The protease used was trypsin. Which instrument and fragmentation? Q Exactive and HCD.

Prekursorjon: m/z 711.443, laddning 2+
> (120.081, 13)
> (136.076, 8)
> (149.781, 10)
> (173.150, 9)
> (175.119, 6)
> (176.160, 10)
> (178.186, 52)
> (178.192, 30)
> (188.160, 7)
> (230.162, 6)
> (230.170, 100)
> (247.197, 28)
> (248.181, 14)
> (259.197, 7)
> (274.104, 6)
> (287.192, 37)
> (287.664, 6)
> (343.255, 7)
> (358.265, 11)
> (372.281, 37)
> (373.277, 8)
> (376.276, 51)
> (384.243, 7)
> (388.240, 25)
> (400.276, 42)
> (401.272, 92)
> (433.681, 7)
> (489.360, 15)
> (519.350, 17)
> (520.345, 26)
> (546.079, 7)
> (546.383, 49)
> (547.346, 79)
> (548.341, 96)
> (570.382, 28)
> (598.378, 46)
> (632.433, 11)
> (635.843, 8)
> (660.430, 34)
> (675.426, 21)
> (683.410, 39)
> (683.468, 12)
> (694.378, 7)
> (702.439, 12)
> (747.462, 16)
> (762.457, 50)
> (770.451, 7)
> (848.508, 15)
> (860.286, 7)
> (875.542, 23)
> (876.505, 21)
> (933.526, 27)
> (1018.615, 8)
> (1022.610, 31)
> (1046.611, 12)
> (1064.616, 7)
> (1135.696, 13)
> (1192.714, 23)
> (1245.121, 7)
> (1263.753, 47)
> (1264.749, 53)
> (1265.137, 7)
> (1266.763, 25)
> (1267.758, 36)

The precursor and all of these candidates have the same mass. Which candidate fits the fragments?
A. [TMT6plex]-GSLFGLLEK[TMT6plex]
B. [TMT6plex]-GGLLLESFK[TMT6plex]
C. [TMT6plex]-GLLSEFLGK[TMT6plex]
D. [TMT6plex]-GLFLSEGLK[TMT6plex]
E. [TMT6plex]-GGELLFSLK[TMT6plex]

[TMT6plex]-GLFLSEGLK[TMT6plex], choice D.

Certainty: high
Peak identities:
m/z 120.081: imm F
m/z 230.170: cleaved tag
m/z 259.197: a1
m/z 274.104: int. SEG
m/z 287.192: b1
m/z 358.265: y1-H2O
m/z 372.281: a2
m/z 376.276: y1
m/z 400.276: b2
m/z 489.360: y2
m/z 519.350: a3
m/z 546.383: y3
m/z 547.346: b3
m/z 632.433: a4
m/z 660.430: b4
m/z 675.426: y4
m/z 702.439: parent-H2O^2
m/z 747.462: b5
m/z 762.457: y5
m/z 848.508: a6
m/z 875.542: y6
m/z 876.505: b6
m/z 933.526: b7
m/z 1018.615: a8
m/z 1022.610: y7
m/z 1046.611: b8
m/z 1135.696: y8